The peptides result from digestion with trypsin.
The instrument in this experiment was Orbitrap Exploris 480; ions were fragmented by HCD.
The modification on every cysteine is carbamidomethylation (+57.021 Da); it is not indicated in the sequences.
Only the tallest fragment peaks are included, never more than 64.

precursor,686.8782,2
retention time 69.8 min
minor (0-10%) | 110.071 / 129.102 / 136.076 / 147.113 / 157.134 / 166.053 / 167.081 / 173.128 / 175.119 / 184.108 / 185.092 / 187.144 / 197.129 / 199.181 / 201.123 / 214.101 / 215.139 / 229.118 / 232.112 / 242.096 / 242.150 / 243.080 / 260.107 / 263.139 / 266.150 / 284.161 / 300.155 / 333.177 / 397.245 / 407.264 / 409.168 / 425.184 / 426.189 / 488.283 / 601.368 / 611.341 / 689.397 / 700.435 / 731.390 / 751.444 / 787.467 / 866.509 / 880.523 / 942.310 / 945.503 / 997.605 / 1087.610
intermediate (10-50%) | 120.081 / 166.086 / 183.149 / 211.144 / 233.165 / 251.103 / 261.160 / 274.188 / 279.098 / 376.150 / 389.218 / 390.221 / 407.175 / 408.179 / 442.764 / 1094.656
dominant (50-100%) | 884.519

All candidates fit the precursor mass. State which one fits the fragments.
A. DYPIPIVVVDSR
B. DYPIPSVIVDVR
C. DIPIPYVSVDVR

Select B (DYPIPSVIVDVR).

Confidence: 0.99
Fragment ions: 136.076 (Imm-Y); 167.081 (internal-PS-H2O); 175.119 (y1); 183.149 (internal-PI-CO); 185.092 (internal-PS); 211.144 (internal-PI); 251.103 (a2); 266.150 (internal-PSV-H2O); 274.188 (y2); 279.098 (b2); 284.161 (internal-PSV); 376.150 (b3); 389.218 (y3); 397.245 (internal-IPSV); 442.764 (y8^2); 488.283 (y4); 601.368 (y5); 611.341 (internal-PSVIVD); 700.435 (y6); 787.467 (y7); 866.509 (y8-H2O); 884.519 (y8); 997.605 (y9); 1094.656 (y10)